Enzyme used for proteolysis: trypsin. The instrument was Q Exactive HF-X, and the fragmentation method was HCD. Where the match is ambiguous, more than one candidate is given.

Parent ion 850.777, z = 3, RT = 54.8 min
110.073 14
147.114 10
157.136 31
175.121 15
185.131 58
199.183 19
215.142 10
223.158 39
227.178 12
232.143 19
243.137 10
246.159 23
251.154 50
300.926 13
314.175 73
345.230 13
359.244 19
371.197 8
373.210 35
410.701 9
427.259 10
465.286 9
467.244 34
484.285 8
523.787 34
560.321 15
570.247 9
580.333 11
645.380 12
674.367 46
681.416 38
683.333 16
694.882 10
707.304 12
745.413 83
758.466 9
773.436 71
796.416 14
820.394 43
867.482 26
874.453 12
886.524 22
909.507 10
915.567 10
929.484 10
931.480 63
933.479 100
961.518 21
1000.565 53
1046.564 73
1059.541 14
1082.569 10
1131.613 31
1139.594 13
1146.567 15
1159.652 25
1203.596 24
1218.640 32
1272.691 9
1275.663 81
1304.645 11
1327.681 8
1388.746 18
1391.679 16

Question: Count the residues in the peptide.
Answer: Residue count: 24.

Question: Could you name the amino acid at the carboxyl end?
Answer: It is arginine (R).

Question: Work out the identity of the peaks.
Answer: 110.073 H immonium | 175.121 y1 | 199.183 int. LL-CO | 215.142 int. EL-CO | 223.158 a2 | 227.178 int. LL | 243.137 int. EL | 246.159 y2 | 251.154 b2 | 359.244 y3 | 373.210 y7++ | 410.701 b7++ | 467.244 b8++ | 523.787 b9++ | 570.247 int. PDDEL | 580.333 b10++ | 674.367 b12++ | 681.416 y7-CH4SO | 683.333 int. PDDELL | 707.304 b6 | 745.413 y7 | 820.394 b7 | 867.482 y9-CH4SO | 874.453 y8 | 931.480 y9 | 933.479 b8 | 1046.564 b9 | 1059.541 y10 | 1082.569 y11-CH4SO | 1139.594 y12-CH4SO | 1146.567 y11 | 1159.652 b10 | 1203.596 y12 | 1304.645 y13 | 1327.681 y14-CH4SO | 1391.679 y14

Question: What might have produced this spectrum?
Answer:
1) HIPDDELLILSTGSQGEPM(+15.99)AALAR - very strong
Likely co-fragmented peptide: ALELGSMNIVNSQLGR/2 at m/z 851.46, with 185.131 b2 | 232.143 y2 | 314.175 b3 | 345.230 y3 | 427.259 b4 | 484.285 b5 | 560.321 y5 | 773.436 y7 | 886.524 y8 | 929.484 b9 | 1000.565 y9 | 1131.613 y10 | 1218.640 y11 | 1275.663 y12 | 1388.746 y13